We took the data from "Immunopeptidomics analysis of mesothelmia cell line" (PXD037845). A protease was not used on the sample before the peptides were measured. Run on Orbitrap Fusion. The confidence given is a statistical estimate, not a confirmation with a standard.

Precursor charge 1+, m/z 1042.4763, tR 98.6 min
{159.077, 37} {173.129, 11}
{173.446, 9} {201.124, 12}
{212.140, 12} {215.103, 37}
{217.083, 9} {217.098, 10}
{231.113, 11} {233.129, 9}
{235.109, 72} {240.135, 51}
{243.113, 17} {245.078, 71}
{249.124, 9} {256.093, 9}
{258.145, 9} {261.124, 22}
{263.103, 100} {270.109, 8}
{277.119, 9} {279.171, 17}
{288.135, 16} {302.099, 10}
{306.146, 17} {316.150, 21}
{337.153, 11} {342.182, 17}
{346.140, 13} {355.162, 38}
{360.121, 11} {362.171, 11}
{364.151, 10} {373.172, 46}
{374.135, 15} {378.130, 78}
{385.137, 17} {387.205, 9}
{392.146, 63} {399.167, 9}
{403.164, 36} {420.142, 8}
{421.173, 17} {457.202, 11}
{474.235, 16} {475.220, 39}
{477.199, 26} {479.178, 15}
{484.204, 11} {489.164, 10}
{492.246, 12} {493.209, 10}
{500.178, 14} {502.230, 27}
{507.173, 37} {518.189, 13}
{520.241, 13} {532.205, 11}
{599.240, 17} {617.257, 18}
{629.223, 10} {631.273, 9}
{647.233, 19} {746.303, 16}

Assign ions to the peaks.
279.17 -> y2, 159.08 -> b2, 258.15 -> b3, 373.17 -> b4, 520.24 -> b5, 355.16 -> b4-H2O, 502.23 -> b5-H2O, 617.26 -> b6-H2O, 746.30 -> b7-H2O, 492.25 -> a5

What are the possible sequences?
GTVDFDEFL [confident, 99%]